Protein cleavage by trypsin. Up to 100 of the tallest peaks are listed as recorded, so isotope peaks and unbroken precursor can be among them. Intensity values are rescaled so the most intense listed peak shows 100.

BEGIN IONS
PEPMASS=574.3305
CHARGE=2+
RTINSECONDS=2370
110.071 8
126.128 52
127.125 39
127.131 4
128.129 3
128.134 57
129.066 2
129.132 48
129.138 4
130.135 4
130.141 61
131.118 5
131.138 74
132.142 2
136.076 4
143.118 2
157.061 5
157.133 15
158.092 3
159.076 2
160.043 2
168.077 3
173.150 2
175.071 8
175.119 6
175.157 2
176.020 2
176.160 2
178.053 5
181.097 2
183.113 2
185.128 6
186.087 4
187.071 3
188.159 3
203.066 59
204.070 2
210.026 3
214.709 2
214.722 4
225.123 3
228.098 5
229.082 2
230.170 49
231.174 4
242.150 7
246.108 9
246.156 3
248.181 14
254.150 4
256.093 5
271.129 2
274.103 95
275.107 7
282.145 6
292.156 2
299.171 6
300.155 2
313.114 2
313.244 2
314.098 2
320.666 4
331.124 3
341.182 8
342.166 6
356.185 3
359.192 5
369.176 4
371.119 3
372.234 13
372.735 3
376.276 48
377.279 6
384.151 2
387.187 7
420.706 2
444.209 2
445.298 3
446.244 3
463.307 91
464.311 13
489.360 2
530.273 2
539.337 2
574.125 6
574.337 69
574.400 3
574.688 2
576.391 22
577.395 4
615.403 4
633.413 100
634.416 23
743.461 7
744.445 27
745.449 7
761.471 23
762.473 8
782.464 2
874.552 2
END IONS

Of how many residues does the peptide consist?
The peptide is 9 residues long.

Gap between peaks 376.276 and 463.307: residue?
The match is serine (S): gap 87.031, residue mass 87.032.

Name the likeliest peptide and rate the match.
SDALQGLSK[+229.1629]
Reliability: 0.99
Could also be: none found

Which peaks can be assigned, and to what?
reporter ion 126.128 | reporter ion 127.125 | reporter ion 127.131 | reporter ion 128.129 | reporter ion 128.134 | reporter ion 129.132 | reporter ion 129.138 | reporter ion 130.135 | reporter ion 130.141 | reporter ion 131.138 | reporter ion isotope 132.142 | internal-AL-CO 157.133 | internal-QG-CO 158.092 | internal-DA-CO 159.076 | a_2 175.071 | internal-AL 185.128 | internal-QG 186.087 | internal-DA 187.071 | b_2 203.066 | b_2 isotope 204.070 | intact tag 230.170 | intact tag isotope 231.174 | internal-LQ 242.150 | a_3 246.108 | b_3-H2O 256.093 | b_3 274.103 | b_3 isotope 275.107 | internal-LQG 299.171 | internal-DAL 300.155 | a_4 359.192 | b_4-H2O 369.176 | y_5-H2O^2 372.234 | y_5-H2O^2 isotope 372.735 | y_1 376.276 | y_1 isotope 377.279 | b_4 387.187 | y_2-H2O 445.298 | y_2 463.307 | y_2 isotope 464.311 | y_3 576.391 | y_3 isotope 577.395 | y_4-H2O 615.403 | y_4 633.413 | y_4 isotope 634.416 | y_5-H2O 743.461 | y_5-NH3 744.445 | y_5-NH3 isotope 745.449 | y_5 761.471 | y_5 isotope 762.473 | y_6 874.552

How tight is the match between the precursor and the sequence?
Theoretical m/z 574.3296; mass error +1.5 ppm.

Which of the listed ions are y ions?
y1, y2, y3, y4, y5 and y6.